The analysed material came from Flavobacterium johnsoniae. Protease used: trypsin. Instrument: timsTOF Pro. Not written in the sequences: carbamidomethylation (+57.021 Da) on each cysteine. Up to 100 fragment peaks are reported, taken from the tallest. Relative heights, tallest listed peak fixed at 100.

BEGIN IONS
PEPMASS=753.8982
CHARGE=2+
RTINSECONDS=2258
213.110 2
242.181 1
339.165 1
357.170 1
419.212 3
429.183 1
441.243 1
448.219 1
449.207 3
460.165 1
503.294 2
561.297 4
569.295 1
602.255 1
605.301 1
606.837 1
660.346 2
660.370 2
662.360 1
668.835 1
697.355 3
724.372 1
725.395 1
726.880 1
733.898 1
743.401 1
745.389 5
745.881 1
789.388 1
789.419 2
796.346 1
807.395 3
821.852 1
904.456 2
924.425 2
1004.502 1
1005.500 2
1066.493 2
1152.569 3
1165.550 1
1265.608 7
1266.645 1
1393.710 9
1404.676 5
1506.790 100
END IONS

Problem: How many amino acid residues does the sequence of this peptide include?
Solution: The peptide is 13 residues long.

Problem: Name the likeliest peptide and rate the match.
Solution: IKNFTNEVISGER (99%)

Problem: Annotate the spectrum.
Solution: {"b2": 242.181, "y4": 448.219, "b4": 503.294, "y5": 561.297, "y6": 660.370, "y12++": 697.355, "parent-NH3++": 745.389, "y7": 789.419, "y9": 1004.502, "y11": 1265.608, "y12": 1393.710, "parent": 1506.790}

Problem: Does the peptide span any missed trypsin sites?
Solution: Total missed: 1 (after K2).

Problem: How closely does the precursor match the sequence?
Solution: The calculated m/z is 753.8992, so the error is -1.3 ppm.

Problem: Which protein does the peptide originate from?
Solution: Glucose-6-phosphate isomerase (pgi, A5FLZ7), residues 128 to 140.